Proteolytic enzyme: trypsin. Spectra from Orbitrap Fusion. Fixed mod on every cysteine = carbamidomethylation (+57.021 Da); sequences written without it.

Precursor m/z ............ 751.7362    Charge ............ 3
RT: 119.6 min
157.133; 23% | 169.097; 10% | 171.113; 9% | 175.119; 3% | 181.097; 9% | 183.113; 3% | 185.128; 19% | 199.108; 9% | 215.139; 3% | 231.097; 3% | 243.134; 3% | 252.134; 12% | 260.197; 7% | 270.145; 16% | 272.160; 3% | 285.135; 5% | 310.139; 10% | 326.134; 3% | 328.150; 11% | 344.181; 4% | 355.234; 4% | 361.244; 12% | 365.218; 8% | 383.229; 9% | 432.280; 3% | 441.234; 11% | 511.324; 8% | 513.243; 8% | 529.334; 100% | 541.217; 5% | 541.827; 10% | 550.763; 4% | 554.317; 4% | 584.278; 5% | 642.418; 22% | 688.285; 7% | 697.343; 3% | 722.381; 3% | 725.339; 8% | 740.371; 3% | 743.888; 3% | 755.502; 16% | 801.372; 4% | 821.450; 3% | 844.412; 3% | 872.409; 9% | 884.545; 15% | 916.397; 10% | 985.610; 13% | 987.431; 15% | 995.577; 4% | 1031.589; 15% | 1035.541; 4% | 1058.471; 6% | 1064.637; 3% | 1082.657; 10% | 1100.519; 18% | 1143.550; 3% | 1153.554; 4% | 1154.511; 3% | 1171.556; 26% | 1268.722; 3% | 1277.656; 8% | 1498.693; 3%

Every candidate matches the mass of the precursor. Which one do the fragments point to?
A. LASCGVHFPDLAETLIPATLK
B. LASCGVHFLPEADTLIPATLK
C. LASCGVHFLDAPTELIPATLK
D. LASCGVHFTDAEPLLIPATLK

The answer is C, LASCGVHFLDAPTELIPATLK. Matching the b and y ions to the spectrum gives 12 for A, 12 for B, 16 for C and 11 for D.

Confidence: 0.99
Labelled peaks: 260.197 y_2, 361.244 y_3, 432.280 y_4, 529.334 y_5, 642.418 y_6, 755.502 y_7, 884.545 y_8, 541.827 y_10++, 185.128 b_2, 272.160 b_3, 725.339 b_7, 872.409 b_8, 1100.519 b_10, 550.763 b_10++, 1171.556 b_11, 1498.693 b_14, 511.324 y_5-H2O, 1064.637 y_10-H2O, 1153.554 b_11-H2O, 157.133 a_2, 697.343 a_7, 844.412 a_8, 169.097 internal-AP, 171.113 internal-PT-CO, 181.097 internal-PT-H2O, 199.108 internal-PT, 215.139 internal-TL, 231.097 internal-TE, 243.134 internal-EL, 252.134 internal-APT-H2O, 270.145 internal-APT, 285.135 internal-HF, 310.139 internal-PTE-H2O, 328.150 internal-PTE, 344.181 internal-TEL, 383.229 internal-IPAT, 441.234 internal-PTEL, 513.243 internal-HFLD, 554.317 internal-PTELI